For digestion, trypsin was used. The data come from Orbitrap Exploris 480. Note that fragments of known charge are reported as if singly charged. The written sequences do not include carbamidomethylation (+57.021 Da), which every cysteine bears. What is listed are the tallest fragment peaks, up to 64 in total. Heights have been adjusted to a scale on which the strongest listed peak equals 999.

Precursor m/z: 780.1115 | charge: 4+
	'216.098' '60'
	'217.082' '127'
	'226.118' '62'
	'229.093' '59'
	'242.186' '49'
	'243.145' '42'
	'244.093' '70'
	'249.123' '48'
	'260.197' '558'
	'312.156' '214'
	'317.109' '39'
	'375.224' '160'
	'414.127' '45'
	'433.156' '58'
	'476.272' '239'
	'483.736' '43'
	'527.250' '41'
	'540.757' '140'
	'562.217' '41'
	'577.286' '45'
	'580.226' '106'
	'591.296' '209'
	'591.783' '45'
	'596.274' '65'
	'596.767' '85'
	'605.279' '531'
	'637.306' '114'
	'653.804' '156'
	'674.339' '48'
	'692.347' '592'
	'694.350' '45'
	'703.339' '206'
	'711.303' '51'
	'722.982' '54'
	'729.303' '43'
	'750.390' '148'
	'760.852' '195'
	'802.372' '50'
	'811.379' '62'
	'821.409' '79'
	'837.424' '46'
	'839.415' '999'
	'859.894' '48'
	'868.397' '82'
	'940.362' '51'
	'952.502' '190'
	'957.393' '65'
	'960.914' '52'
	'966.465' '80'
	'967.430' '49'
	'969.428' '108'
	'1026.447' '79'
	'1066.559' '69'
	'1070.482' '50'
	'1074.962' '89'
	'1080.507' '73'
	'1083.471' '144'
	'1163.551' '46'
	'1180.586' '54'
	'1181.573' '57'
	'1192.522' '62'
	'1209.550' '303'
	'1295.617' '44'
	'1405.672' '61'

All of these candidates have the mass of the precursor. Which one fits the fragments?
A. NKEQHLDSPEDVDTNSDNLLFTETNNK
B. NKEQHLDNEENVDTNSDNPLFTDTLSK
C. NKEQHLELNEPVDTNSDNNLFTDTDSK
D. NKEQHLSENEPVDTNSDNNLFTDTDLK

The answer is NKEQHLSENEPVDTNSDNNLFTDTDLK, option D. Matched ions (b and y): 4 for A, 3 for B, 3 for C and 28 for D.

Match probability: 0.99
Peaks accounted for:
y2	260.197
y3	375.224
y4	476.272
y5	591.296
y6	692.347
y7	839.415
y8	952.502
y10	1180.586
y11	1295.617
b2	243.145
b5	637.306
b6	750.390
b7	837.424
b8	966.465
b8++	483.736
b9	1080.507
b9++	540.757
b10	1209.550
b10++	605.279
b11++	653.804
b12	1405.672
b12++	703.339
b13++	760.852
b14++	811.379
b15++	868.397
b17++	969.428
b18++	1026.447
b19++	1083.471
y2-H2O	242.186
y6-H2O	674.339
y7-H2O	821.409
y10-NH3	1163.551
b2-NH3	226.118
b10-NH3	1192.522
b10-H2O++	596.274
b10-NH3++	596.767
b14-H2O++	802.372
b17-NH3++	960.914
b19-NH3++	1074.962
int(TN)	216.098
int(SE)	217.082
int(NN)	229.093
int(EN)	244.093
int(FT)	249.123
int(PVD)	312.156
int(NSD)	317.109
int(TDTD)	433.156
int(PVDTN)	527.250